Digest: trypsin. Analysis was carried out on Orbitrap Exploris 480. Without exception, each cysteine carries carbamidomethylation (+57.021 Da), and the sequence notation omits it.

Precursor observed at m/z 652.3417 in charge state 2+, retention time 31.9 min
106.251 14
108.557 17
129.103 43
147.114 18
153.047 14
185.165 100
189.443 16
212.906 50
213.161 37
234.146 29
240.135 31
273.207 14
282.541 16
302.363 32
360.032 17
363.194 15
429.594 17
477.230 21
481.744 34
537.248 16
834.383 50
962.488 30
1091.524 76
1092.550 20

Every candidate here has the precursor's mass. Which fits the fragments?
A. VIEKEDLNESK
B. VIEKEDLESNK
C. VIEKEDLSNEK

Candidate A. The counts of b and y ions that match are 9 for A, 7 for B and 7 for C.

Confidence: 0.99
Fragment matches: y1-H2O+ (129.103); y1+ (147.114); a2+ (185.165); b2+ (213.161); y2+ (234.146); y3+ (363.194); y4+ (477.230); y8++ (481.744); y7+ (834.383); y8+ (962.488); y9+ (1091.524)